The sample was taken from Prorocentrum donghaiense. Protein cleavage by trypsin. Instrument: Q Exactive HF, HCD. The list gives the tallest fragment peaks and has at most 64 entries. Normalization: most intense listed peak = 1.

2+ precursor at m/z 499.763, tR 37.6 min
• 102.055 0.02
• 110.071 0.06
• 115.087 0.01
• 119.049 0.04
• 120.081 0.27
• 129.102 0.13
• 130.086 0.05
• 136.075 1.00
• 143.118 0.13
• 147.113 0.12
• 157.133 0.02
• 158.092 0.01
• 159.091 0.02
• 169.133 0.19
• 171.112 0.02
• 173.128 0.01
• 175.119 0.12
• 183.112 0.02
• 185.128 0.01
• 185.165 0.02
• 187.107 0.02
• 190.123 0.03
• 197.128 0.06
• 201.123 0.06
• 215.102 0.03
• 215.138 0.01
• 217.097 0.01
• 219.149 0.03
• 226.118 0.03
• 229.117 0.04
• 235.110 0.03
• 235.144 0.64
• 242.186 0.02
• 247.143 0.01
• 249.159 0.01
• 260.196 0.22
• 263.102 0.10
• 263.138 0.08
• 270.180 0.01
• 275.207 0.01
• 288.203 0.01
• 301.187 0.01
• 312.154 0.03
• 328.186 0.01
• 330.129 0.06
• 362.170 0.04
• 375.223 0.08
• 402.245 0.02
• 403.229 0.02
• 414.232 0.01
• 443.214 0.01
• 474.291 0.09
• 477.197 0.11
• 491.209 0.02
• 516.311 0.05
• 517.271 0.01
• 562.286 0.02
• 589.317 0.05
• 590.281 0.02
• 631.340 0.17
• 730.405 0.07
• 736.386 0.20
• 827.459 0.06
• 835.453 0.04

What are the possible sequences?
YVFDVDLK
Certainty: 0.99

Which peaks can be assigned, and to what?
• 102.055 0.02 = ?
• 110.071 0.06 = ?
• 115.087 0.01 = ?
• 119.049 0.04 = ?
• 120.081 0.27 = imm F
• 129.102 0.13 = y1-H2O
• 130.086 0.05 = y1-NH3
• 136.075 1.00 = imm Y
• 143.118 0.13 = ?
• 147.113 0.12 = y1
• 157.133 0.02 = ?
• 158.092 0.01 = ?
• 159.091 0.02 = ?
• 169.133 0.19 = ?
• 171.112 0.02 = ?
• 173.128 0.01 = ?
• 175.119 0.12 = ?
• 183.112 0.02 = ?
• 185.128 0.01 = ?
• 185.165 0.02 = ?
• 187.107 0.02 = internal-DV-CO
• 190.123 0.03 = ?
• 197.128 0.06 = ?
• 201.123 0.06 = internal-DL-CO
• 215.102 0.03 = internal-DV
• 215.138 0.01 = ?
• 217.097 0.01 = ?
• 219.149 0.03 = internal-VF-CO
• 226.118 0.03 = ?
• 229.117 0.04 = internal-DL
• 235.110 0.03 = ?
• 235.144 0.64 = a2
• 242.186 0.02 = y2-H2O
• 247.143 0.01 = internal-VF
• 249.159 0.01 = ?
• 260.196 0.22 = y2
• 263.102 0.10 = internal-FD
• 263.138 0.08 = b2
• 270.180 0.01 = ?
• 275.207 0.01 = ?
• 288.203 0.01 = ?
• 301.187 0.01 = ?
• 312.154 0.03 = ?
• 328.186 0.01 = internal-VDL
• 330.129 0.06 = internal-DVD
• 362.170 0.04 = internal-VFD
• 375.223 0.08 = y3
• 402.245 0.02 = ?
• 403.229 0.02 = ?
• 414.232 0.01 = ?
• 443.214 0.01 = internal-DVDL
• 474.291 0.09 = y4
• 477.197 0.11 = internal-FDVD
• 491.209 0.02 = ?
• 516.311 0.05 = ?
• 517.271 0.01 = ?
• 562.286 0.02 = ?
• 589.317 0.05 = y5
• 590.281 0.02 = ?
• 631.340 0.17 = ?
• 730.405 0.07 = ?
• 736.386 0.20 = y6
• 827.459 0.06 = ?
• 835.453 0.04 = y7

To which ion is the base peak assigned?
The signal at m/z 136.075 is annotated imm Y: the immonium ion of tyrosine.

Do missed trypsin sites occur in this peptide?
No missed sites.

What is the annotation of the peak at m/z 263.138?
The peak at m/z 263.138 is the ion b2, which here means the first 2 residues (YV), charge 1+.

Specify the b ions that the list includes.
b2.